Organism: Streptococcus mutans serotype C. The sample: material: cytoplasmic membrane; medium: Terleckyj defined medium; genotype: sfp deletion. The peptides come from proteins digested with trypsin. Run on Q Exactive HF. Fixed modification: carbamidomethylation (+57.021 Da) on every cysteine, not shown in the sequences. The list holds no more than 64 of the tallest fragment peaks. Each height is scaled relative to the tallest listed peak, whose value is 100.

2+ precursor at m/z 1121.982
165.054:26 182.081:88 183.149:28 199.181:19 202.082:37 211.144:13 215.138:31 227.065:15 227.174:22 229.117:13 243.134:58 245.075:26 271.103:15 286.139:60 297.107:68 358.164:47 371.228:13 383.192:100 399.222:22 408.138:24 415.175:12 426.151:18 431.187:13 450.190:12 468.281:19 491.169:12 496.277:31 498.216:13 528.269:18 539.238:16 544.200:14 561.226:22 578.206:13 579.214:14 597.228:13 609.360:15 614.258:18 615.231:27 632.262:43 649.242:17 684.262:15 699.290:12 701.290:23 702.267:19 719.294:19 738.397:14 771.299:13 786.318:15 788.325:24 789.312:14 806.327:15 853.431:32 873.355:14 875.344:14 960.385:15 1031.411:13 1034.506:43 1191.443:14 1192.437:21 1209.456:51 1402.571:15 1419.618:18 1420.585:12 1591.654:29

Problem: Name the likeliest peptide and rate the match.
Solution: NSSSGQASSSSNDPIGDILEDY
Confidence in the match: almost certain

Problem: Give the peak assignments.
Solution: int DPIG = 383.19, y1 = 182.08, y2 = 297.11, int IGD = 286.14, int LE = 243.13, b13 = 1209.46, int LED = 358.16, y9 = 1034.51, b7 = 632.26, b2 = 202.08, int PIGDI = 496.28, int LE-CO = 215.14, b17 = 1591.65, int PI-CO = 183.15, b7-NH3 = 615.23, int ED = 245.08, b9-H2O = 788.33, y3-H2O = 408.14, b8-H2O = 701.29, b6 = 561.23, int IGDI = 399.22, int IL = 227.17, b13-NH3 = 1192.44, b8 = 719.29, b8-NH3 = 702.27, int IL-CO = 199.18, b15 = 1419.62, b7-H2O = 614.26, y3 = 426.15, y4 = 539.24, b15-NH3 = 1402.57, b3-H2O = 271.10, b9 = 806.33, int PIGDIL = 609.36, int ED-H2O = 227.07, b10-H2O = 875.34, b9-NH3 = 789.31, b13-H2O = 1191.44, b6-NH3 = 544.20, int PI = 211.14, int DI = 229.12